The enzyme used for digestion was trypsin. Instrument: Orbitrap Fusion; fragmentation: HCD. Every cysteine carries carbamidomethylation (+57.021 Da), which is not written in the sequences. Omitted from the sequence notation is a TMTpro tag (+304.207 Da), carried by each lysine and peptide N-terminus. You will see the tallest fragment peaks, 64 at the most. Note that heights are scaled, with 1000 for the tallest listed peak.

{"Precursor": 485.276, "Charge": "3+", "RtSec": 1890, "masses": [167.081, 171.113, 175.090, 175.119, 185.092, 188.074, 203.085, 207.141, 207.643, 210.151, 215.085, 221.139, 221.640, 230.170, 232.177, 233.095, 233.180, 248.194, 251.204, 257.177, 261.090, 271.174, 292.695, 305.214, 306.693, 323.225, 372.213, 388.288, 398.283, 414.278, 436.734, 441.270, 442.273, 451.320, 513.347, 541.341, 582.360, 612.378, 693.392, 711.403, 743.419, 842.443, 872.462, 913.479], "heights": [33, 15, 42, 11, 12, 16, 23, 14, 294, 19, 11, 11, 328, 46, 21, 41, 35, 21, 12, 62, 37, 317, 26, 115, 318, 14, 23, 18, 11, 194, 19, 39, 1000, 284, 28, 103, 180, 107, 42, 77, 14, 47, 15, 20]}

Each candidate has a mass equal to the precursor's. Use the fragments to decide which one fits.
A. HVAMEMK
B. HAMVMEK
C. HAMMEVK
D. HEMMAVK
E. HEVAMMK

Option A, HVAMEMK.

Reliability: firm, 99%
Annotated peaks: y1 451.320, y2 582.360, y3 711.403, y4 842.443, y5 913.479, b1 442.273, b1(2+) 221.640, b2 541.341, b2(2+) 271.174, b3 612.378, b3(2+) 306.693, b4 743.419, b4(2+) 372.213, b5 872.462, b5(2+) 436.734, y3-18 693.392, a1 414.278, a2 513.347, int(VA) 171.113, int(AM-28) 175.090, int(AM) 203.085, int(ME-28) 233.095, int(ME) 261.090, cleaved tag 305.214